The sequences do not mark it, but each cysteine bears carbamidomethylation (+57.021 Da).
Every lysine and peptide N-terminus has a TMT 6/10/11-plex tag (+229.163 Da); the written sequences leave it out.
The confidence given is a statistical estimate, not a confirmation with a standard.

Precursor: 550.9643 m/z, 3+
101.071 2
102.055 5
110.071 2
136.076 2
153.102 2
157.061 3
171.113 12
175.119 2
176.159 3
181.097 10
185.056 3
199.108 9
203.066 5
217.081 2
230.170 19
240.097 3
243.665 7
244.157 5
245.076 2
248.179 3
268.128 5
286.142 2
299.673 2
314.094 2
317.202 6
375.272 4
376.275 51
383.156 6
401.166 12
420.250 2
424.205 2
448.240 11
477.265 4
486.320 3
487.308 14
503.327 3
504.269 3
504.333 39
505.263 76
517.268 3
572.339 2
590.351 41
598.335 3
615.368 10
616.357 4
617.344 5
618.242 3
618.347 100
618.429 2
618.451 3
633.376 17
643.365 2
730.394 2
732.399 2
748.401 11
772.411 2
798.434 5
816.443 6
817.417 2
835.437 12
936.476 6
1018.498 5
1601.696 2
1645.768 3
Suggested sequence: SMGLPTSDEQK (confident, 99%)
Bonds covered: 10 of 10
Precursor neutral mass: 1649.871 Da
Marked peaks:
101.071 2 Imm-Q
102.055 5 Imm-E
110.071 2 none
136.076 2 none
153.102 2 none
157.061 3 none
171.113 12 internal-GL
175.119 2 none
176.159 3 none
181.097 10 internal-PT-18
185.056 3 internal-SD-18
199.108 9 internal-PT
203.066 5 internal-SD
217.081 2 internal-DE-28
230.170 19 cleaved tag
240.097 3 none
243.665 7 none
244.157 5 y2-17(2+)
245.076 2 internal-DE
248.179 3 none
268.128 5 none
286.142 2 none
299.673 2 none
314.094 2 none
317.202 6 b1
375.272 4 none
376.275 51 y1
383.156 6 none
401.166 12 internal-PTSD
420.250 2 a2
424.205 2 none
448.240 11 b2
477.265 4 a3
486.320 3 y2-18
487.308 14 y2-17
503.327 3 none
504.269 3 none
504.333 39 y2
505.263 76 b3
517.268 3 y7(2+)
572.339 2 none
590.351 41 a4
598.335 3 none
615.368 10 y3-18
616.357 4 y3-17
617.344 5 none
618.242 3 none
618.347 100 b4
618.429 2 none
618.451 3 none
633.376 17 y3
643.365 2 none
730.394 2 y4-18
732.399 2 none
748.401 11 y4
772.411 2 none
798.434 5 b6-18
816.443 6 b6
817.417 2 y5-18
835.437 12 y5
936.476 6 y6
1018.498 5 b8
1601.696 2 none
1645.768 3 none

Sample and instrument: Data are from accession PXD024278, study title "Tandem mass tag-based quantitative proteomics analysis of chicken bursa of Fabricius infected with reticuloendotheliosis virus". This one is from Gallus gallus. Conditions of this sample: strain: specific-pathogen-free chicken; material: bursa of Fabricius; fraction: 8. Protease for the digest: trypsin. Instrument used: Q Exactive Plus. Fragmentation used: HCD.